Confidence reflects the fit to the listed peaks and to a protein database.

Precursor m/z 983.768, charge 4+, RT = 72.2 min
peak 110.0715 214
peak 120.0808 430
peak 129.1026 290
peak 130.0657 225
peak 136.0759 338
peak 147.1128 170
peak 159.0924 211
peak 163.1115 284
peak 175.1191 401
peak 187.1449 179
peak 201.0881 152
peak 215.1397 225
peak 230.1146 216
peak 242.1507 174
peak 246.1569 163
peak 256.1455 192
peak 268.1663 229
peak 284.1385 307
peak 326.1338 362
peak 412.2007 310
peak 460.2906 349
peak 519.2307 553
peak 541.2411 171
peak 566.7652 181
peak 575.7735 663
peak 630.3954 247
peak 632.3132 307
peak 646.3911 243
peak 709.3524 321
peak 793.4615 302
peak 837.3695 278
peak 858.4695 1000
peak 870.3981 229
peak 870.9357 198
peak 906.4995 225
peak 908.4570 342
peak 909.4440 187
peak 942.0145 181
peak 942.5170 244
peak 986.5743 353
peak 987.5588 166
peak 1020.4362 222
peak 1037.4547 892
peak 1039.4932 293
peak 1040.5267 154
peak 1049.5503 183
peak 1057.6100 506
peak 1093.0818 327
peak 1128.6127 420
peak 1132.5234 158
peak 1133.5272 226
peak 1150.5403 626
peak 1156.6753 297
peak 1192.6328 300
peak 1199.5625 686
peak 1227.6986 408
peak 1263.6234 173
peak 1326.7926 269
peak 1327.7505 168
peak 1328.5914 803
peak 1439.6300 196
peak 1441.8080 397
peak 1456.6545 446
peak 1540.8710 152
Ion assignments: {"175.1191": "y1", "646.3911": "y6", "858.4695": "y8", "986.5743": "y9", "1057.6100": "y10", "1156.6753": "y11", "1227.6986": "y12", "1326.7926": "y13", "1441.8080": "y14", "1540.8710": "y15", "906.4995": "y18^2", "942.0145": "y19^2", "1049.5503": "y21^2", "1093.0818": "y22^2", "1128.6127": "y23^2", "1192.6328": "y24^2", "837.3695": "b7", "1037.4547": "b9", "519.2307": "b9^2", "1150.5403": "b10", "575.7735": "b10^2", "1263.6234": "b11", "632.3132": "b11^2", "1020.4362": "b9-NH3", "1132.5234": "b10-H2O", "1133.5272": "b10-NH3", "566.7652": "b10-H2O^2", "709.3524": "b13-H2O^2", "909.4440": "b17-NH3^2", "187.1449": "int TL-CO", "201.0881": "int AE", "215.1397": "int TL", "242.1507": "int LQ", "110.0715": "immonium H", "942.5170": "y19^2+i"}
Candidate peptides:
#1 QVHDEEVAELLATLQASSQAAAEVDVAVAKPDLSSALR [high, 90%]
Modifications: none
Molecular formula: C168H279N47O61
Matched intensity: 58%
Bond coverage: 20 of 37
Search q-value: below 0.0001
Protein: Internexin neuronal intermediate filament protein alpha (INA, G1SMX2)
Location: 229-266
Protein's organism: Oryctolagus cuniculus
Observed mass: 3931.043 Da
Order taken from the database: Q1-V7, A8-E9, A12-L14, S18-Q19, A21-E23, P31-D32, L33-L37

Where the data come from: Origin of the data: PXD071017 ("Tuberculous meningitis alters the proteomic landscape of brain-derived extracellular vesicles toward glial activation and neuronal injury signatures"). The origin of the sample is Oryctolagus cuniculus. Experimental condition: material: brain-derived extracellular vesicles. The proteins underwent trypsin digestion. Acquisition was done on Orbitrap Exploris 240.